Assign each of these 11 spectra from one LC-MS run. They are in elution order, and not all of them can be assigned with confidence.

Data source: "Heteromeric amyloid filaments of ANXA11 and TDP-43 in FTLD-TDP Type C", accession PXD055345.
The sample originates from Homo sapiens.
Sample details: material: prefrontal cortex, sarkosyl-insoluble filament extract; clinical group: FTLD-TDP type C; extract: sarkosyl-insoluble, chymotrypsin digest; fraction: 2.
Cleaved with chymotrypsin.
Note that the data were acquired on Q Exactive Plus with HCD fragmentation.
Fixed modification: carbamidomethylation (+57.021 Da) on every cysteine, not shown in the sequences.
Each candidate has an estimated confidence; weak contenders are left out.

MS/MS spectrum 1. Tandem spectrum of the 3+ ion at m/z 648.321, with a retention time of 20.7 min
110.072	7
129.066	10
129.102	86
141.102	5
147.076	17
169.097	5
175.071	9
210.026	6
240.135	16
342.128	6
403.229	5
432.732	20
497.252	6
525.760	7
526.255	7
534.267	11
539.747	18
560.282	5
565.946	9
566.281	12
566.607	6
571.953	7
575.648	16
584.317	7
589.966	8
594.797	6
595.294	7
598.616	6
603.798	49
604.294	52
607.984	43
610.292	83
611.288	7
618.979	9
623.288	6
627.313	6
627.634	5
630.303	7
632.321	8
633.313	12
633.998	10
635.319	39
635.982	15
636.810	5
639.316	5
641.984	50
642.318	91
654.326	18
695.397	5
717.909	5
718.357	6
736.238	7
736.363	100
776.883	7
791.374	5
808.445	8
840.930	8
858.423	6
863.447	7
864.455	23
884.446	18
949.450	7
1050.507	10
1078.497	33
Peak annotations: 736.363: y6, 642.318: prec-NH3+++, 604.294: b11++ M+1, 641.984: prec-H2O+++, 603.798: b11++, 635.319: y5, 1078.497: b10, 864.455: y7, 432.732: y7++, 884.446: y15++, 654.326: b12++, 539.747: b10++, 147.076: a2, 633.313: y11++, 534.267: y4, 1050.507: y9, 618.979: y16+++, 175.071: b2, 589.966: y15+++, 840.930: y14++, 776.883: y13++, 525.760: y9++, 595.294: b11-NH3++, 949.450: b9, 718.357: y6-H2O, 497.252: y8++, 594.797: b11-H2O++, 791.374: b7, 403.229: y3
Ranked matches:
1) SSSKRMNTGEKTTMRDL via the M+1 peak (99%)
Elemental formula: C76H136N26O29S2
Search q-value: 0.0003
Neutral mass: 1941.941 Da (M+1 peak)

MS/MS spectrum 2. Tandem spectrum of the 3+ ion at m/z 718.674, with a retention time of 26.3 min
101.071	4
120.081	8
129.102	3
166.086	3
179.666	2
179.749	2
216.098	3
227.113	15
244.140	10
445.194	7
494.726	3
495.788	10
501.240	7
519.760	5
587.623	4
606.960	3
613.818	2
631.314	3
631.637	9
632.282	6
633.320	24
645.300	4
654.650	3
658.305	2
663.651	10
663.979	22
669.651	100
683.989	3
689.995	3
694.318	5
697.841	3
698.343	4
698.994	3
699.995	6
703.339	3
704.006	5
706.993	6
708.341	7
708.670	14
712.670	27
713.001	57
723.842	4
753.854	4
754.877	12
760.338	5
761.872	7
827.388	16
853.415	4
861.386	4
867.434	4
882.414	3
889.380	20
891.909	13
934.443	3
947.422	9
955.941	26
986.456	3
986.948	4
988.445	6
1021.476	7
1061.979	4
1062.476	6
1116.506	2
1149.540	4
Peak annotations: 713.001: prec-NH3+++, 712.670: prec-H2O+++, 955.941: y17++, 633.320: y12++, 889.380: b7, 827.388: y15++, 227.113: b2-NH3, 891.909: y16++, 244.140: b2, 947.422: y17-NH3++, 120.081: imm. F, 761.872: y14++, 708.341: y7, 1021.476: y10-NH3, 501.240: b4, 445.194: b7++, 988.445: b8, 632.282: b5, 760.338: b6, 519.760: y10++, 861.386: a7, 698.343: y13++ M+1, 101.071: imm. Q, 723.842: b12++, 1149.540: y11-NH3, 697.841: y13++, 986.456: b18-NH3++, 166.086: y1, 216.098: int QS, 494.726: b8++, 934.443: y9-NH3, 1116.506: b9
Ranked matches:
1) SRQEMQEVQSSRSGR[+14.0157]GGNF (80%)
Neutral mass: 2153.000 Da

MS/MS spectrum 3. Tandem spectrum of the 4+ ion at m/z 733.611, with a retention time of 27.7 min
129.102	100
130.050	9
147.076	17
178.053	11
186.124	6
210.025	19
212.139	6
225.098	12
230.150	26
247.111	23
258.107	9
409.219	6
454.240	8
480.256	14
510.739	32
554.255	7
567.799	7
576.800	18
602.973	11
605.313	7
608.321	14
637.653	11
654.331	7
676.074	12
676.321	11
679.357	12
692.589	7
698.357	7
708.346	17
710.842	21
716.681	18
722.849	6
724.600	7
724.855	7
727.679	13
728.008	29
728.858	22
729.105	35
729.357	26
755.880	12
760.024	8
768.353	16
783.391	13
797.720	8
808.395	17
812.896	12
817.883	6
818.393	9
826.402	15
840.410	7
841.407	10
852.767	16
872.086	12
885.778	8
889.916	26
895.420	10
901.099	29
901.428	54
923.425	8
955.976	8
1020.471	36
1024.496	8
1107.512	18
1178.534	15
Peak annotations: 901.428: y27+++ M+1, 1020.471: y9, 729.105: prec-NH3++++, 510.739: y9++, 901.099: y27+++, 230.150: b2, 729.357: prec-NH3++++ M+1, 889.916: y18++, 728.858: prec-H2O++++, 710.842: y14++, 1107.512: y10, 716.681: y22+++, 576.800: b11++, 708.346: b22+++, 808.395: y7, 768.353: y15++, 1178.534: y11, 826.402: y25+++, 480.256: y4, 608.321: y5, 783.391: b7, 755.880: b15++, 676.074: y27++++, 679.357: y6, 872.086: y26+++, 225.098: int SH, 812.896: b17++, 637.653: b20+++, 676.321: y27++++ M+1, 841.407: b26+++, 454.240: b4, 955.976: b20++, 923.425: y8, 1024.496: b10, 554.255: y10++, 567.799: b11-H2O++, 698.357: b14++, 840.410: b8, 605.313: b12++, 212.139: b2-H2O, 409.219: y3, 186.124: int KG, 817.883: y16++
Ranked matches:
1) TKSHSLEGPSKGSVN[+0.9840]GGKASPDEAQAARY via the M+1 peak (90%)
Elemental formula: C122H196N38O46
Neutral mass: 2930.415 Da (M+1 peak)

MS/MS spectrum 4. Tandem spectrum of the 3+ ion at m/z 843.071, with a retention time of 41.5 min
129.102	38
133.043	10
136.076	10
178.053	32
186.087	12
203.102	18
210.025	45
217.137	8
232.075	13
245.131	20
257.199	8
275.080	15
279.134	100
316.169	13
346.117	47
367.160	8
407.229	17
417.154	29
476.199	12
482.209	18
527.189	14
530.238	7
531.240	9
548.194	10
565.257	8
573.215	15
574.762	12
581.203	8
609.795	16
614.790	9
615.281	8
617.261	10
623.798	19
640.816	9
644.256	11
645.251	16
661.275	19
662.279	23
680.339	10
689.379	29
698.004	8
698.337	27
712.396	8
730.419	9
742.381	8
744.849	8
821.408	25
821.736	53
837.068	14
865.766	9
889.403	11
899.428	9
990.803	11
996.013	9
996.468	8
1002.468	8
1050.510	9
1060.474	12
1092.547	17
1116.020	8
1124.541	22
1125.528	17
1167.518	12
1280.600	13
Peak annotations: 279.134: y2, 1124.541: b19++, 623.798: b11++, 407.229: y3, 837.068: prec-NH3+++, 1280.600: y10, 1167.518: y9, 1060.474: b9, 889.403: b7, 680.339: b12++, 136.076: imm. Y, 614.790: b11-H2O++, 640.816: y10++, 1116.020: b19-NH3++, 565.257: b10-H2O++, 615.281: b11-NH3++, 744.849: b13++, 742.381: b6
Ranked matches:
1) KNRDVEM[+15.9949]GNSVIEENEMKKPY via the M+1 peak (90%)
Elemental formula: C105H172N30O38S2
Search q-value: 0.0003
Neutral mass: 2526.191 Da (M+1 peak)

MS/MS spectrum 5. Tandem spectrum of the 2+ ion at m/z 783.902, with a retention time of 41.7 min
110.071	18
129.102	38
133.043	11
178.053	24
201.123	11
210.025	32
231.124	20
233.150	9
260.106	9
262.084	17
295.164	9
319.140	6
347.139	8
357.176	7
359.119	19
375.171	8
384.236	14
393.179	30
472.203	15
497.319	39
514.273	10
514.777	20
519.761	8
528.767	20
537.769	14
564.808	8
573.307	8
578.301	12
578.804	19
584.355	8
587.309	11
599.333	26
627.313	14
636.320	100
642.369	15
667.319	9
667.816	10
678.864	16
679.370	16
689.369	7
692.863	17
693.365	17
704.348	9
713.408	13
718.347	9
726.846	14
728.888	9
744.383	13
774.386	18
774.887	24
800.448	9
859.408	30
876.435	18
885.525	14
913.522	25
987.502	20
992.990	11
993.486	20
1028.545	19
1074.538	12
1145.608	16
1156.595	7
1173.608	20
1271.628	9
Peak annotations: 497.319: b4, 393.179: y3, 859.408: b7, 774.887: prec-NH3++, 1173.608: b10, 987.502: b8, 528.767: b9-H2O++, 578.804: b10-H2O++ M+1, 774.386: prec-H2O++, 1145.608: a10, 537.769: b9++, 384.236: b3, 744.383: b6, 578.301: b10-H2O++, 1074.538: b9, 133.043: imm. C(cam), 587.309: b10++, 667.816: b11++ M+1, 667.319: b11++, 233.150: y2, 584.355: b5, 375.171: y3-H2O, 347.139: int SVC, 689.369: y6-H2O, 1156.595: b10-NH3
Ranked matches:
1) RQVISCDKSVCTL via the M+1 peak (90%)
Elemental formula: C63H112N20O22S2
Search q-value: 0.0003
Neutral mass: 1565.789 Da (M+1 peak)

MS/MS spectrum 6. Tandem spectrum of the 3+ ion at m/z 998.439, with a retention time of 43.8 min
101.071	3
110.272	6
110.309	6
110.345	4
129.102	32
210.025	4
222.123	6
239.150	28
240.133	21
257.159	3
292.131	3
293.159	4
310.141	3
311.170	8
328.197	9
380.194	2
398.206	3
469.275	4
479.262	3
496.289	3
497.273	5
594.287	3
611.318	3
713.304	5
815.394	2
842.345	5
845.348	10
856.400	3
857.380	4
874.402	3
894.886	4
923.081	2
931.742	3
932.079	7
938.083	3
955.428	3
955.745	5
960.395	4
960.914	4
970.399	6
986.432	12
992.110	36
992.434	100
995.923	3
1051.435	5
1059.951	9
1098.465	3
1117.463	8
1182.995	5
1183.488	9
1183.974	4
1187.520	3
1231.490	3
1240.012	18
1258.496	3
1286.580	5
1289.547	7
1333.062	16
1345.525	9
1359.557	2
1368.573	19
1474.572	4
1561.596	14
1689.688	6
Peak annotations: 992.434: prec-NH3+++, 992.110: prec-H2O+++, 239.150: b2-H2O, 240.133: b2-NH3, 1368.573: y23++, 1240.012: y20++, 1333.062: y22++, 1561.596: y12, 845.348: y13++, 1059.951: y17++, 1345.525: y10, 1183.488: y19++ M+1, 328.197: b3, 311.170: b3-NH3, 1117.463: y18++, 1289.547: y21++, 970.399: y7, 1689.688: y13, 497.273: b5-NH3, 713.304: y5, 1182.995: y19++, 842.345: y6, 1286.580: b12-NH3, 1051.435: y17-NH3++, 857.380: b8-NH3, 1474.572: y11, 894.886: y14++, 960.395: y15++, 257.159: b2, 995.923: y16++, 1258.496: y9, 1187.520: b11-NH3, 496.289: b5-H2O, 856.400: b8-H2O, 398.206: b4-NH3, 1098.465: y8, 101.071: a1, 611.318: b6-NH3, 310.141: y2, 1231.490: y20-NH3++, 874.402: b8, 292.131: y2-H2O, 815.394: b15-H2O++, 380.194: b7++, 1359.557: y23-H2O++
Ranked matches:
1) QKASVNMDQAMVKSESCQQERSCQY via the M+1 peak (99%)
Elemental formula: C118H194N38O45S4
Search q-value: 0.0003
Neutral mass: 2992.295 Da (M+1 peak)

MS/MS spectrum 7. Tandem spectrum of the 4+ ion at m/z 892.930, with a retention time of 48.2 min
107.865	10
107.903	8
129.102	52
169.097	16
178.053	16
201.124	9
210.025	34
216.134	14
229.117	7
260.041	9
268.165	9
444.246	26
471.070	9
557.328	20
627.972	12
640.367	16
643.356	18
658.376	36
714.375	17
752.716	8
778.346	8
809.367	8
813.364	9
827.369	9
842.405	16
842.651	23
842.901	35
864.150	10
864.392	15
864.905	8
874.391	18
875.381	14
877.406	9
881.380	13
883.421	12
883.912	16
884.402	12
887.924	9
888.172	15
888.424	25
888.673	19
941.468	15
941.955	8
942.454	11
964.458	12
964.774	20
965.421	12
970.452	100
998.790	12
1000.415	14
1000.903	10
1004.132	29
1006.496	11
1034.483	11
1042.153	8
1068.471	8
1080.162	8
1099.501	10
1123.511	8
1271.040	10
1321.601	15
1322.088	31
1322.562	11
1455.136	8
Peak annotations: 970.452: y26+++, 658.376: b6, 1004.132: y27+++, 444.246: b4, 888.424: prec-NH3++++ M+1, 557.328: b5, 888.673: prec-NH3++++ M+2, 874.391: y6, 714.375: y5, 169.097: int PA, 640.367: b6-H2O, 1321.601: y23++, 941.468: y16++, 888.172: prec-NH3++++, 216.134: int SK, 881.380: y23+++, 627.972: y16+++, 1034.483: y18++, 864.150: y31++++, 1271.040: y22++, 877.406: y15++, 268.165: int PAV, 813.364: y14++, 887.924: prec-H2O++++, 201.124: b2, 1068.471: y8, 809.367: y21+++, 1080.162: y29+++, 1455.136: y26++, 229.117: int DL
Ranked matches:
1) LSKDLTPAVTDNDEADKKAGQATEGHCPRQQW via the M+2 peak (90%)
Elemental formula: C149H236N46O54S
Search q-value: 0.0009
Neutral mass: 3567.691 Da (M+2 peak)

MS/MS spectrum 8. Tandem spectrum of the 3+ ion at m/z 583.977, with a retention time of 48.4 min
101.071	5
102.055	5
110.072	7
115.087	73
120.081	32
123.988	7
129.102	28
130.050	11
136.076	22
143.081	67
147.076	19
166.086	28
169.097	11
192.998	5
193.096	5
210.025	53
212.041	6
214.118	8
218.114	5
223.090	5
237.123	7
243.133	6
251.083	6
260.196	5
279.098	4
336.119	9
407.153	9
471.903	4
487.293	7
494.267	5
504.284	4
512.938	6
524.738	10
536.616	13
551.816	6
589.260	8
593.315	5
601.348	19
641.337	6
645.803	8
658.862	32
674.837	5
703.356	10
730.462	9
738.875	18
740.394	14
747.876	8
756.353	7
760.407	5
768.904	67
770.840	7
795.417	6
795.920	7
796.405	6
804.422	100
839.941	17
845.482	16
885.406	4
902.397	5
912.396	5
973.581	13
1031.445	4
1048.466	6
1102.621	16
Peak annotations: 804.422: y14++, 115.087: a2, 143.081: b2, 768.904: y13++, 658.862: y11++, 136.076: imm. Y, 601.348: y10++, 839.941: y15++, 1102.621: y9, 845.482: y7, 740.394: y12++, 973.581: y8, 536.616: y14+++, 730.462: y6, 407.153: int AGYD, 336.119: int GYD, 214.118: b3, 795.920: y14-H2O++ M+1, 487.293: y8++, 795.417: y14-H2O++, 551.816: y9++, 512.938: y13+++, 260.196: y2, 102.055: imm. E, 279.098: int YD
Ranked matches:
1) AAAGYDVEKN[+0.9840]NSRIKL (95%)
Elemental formula: C75H124N22O26
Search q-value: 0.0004
Neutral mass: 1748.909 Da

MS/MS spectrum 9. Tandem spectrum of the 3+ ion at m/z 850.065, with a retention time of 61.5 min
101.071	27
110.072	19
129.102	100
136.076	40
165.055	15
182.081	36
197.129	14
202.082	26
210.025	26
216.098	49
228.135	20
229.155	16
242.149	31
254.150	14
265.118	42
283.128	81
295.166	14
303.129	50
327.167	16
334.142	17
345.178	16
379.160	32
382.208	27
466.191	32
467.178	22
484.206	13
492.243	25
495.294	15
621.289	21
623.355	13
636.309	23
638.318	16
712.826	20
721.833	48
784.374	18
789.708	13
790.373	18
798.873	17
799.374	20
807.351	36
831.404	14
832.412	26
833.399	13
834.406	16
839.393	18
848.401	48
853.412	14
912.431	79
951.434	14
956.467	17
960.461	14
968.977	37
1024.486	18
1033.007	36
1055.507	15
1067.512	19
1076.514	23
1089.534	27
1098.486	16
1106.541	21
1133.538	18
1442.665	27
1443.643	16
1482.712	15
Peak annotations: 283.128: y2, 912.431: b17++, 303.129: int SNT, 216.098: int QS, 848.401: b16++, 721.833: b13++, 265.118: y2-H2O, 136.076: imm. Y, 968.977: b18++, 1033.007: b19++, 182.081: y1, 807.351: b7, 466.191: y4-H2O, 379.160: y3-H2O, 242.149: int QL, 382.208: int QPGV, 1442.665: b13, 101.071: imm. Q, 1089.534: y10-NH3, 202.082: int SN, 492.243: b4, 1076.514: b20++, 636.309: int PATHTQ, 467.178: y4-NH3, 621.289: b5, 1106.541: y10, 228.135: int VQ, 799.374: b15++ M+1, 712.826: b13-H2O++, 110.072: imm. H, 1067.512: b20-H2O++, 1024.486: b19-NH3++, 839.393: b16-H2O++, 1133.538: b21++, 798.873: b15++, 334.142: int FEG, 345.178: b3, 327.167: b3-H2O, 495.294: int PGVQL, 960.461: b18-NH3++, 254.150: int PGV, 853.412: y7, 484.206: y4, 623.355: int PGVQLQ
Ranked matches:
1) N[+0.9840]TKFEGEPATHTQPGVQLQSNTY (95%)
Elemental formula: C110H166N30O40
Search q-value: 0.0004
Neutral mass: 2547.173 Da

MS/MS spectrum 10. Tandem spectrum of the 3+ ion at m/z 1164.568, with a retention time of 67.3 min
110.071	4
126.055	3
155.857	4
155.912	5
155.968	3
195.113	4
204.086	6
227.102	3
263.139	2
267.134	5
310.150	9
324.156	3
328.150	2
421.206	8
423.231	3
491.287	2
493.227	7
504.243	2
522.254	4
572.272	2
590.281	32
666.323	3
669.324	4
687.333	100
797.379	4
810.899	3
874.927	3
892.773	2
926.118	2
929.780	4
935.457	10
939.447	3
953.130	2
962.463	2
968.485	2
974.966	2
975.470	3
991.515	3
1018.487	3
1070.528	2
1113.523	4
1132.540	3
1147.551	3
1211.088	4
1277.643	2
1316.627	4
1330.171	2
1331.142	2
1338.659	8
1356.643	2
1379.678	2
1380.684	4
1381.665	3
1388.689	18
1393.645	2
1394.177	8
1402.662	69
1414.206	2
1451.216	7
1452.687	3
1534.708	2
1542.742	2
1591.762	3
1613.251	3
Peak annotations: 687.333: y6, 1402.662: b24++, 590.281: y5, 310.150: b3, 1338.659: b23++, 421.206: int PPPE, 1394.177: b24-NH3++, 493.227: y4, 1451.216: b25++, 267.134: y2, 522.254: int PPPET, 110.071: imm. H, 195.113: int PP, 669.324: y6-H2O, 797.379: y7-H2O, 1147.551: b10-NH3, 939.447: b16++, 874.927: b15++, 975.470: b17++ M+1, 1132.540: b20++, 324.156: int PPE, 1018.487: b18++, 810.899: b14++, 423.231: b4, 666.323: b6, 227.102: int PE, 328.150: int PET, 1393.645: b24-H2O++, 1356.643: y11, 1542.742: y13, 572.272: y5-H2O, 974.966: b17++, 1277.643: b11, 1534.708: y26++
Ranked matches:
1) TAHLQDVNRELTNQQEASVERQQQPPPETF via the M+1 peak (99%)
Elemental formula: C147H232N46O53
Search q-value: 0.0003
Neutral mass: 3490.682 Da (M+1 peak)

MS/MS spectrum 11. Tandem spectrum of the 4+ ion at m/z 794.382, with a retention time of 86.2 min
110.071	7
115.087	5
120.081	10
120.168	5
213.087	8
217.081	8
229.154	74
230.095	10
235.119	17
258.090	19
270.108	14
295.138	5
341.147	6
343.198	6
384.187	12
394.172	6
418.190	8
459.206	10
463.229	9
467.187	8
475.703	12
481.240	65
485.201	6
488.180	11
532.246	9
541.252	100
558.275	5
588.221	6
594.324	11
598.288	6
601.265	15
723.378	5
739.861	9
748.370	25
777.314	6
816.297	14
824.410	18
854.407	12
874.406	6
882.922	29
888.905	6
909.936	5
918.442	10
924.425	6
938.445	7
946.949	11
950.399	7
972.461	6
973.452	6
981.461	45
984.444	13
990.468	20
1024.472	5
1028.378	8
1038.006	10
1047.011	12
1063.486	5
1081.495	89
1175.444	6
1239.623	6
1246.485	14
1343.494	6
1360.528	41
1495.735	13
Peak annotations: 541.252: y9++, 1081.495: y9, 481.240: y4, 981.461: b20-H2O++, 882.922: b17++, 748.370: b14++, 990.468: b20++, 258.090: int PC, 824.410: y7, 235.119: int PH, 601.265: int PCTEL, 270.108: int PDG, 984.444: y8, 1495.735: b14, 854.407: b16++, 384.187: y3, 1047.011: b21++, 594.324: y5, 946.949: b19++, 488.180: int PCTE, 918.442: b18++, 230.095: int PC-CO, 459.206: b4, 1038.006: b21-H2O++, 739.861: b14-NH3++, 463.229: y4-H2O, 532.246: y9-H2O++, 213.087: int PD, 217.081: b2, 938.445: b19-NH3++, 110.071: imm. H, 341.147: int APDG, 874.406: b17-NH3++, 1239.623: b11, 485.201: int PDGAGS, 909.936: b18-NH3++, 558.275: b5, 1063.486: y9-H2O
Ranked matches:
1) TDLEVSHKSEIANAPDGAGSLPCTELPHDL via the M+1 peak (99%)
Elemental formula: C134H213N37O50S
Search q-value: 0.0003
Neutral mass: 3173.499 Da (M+1 peak)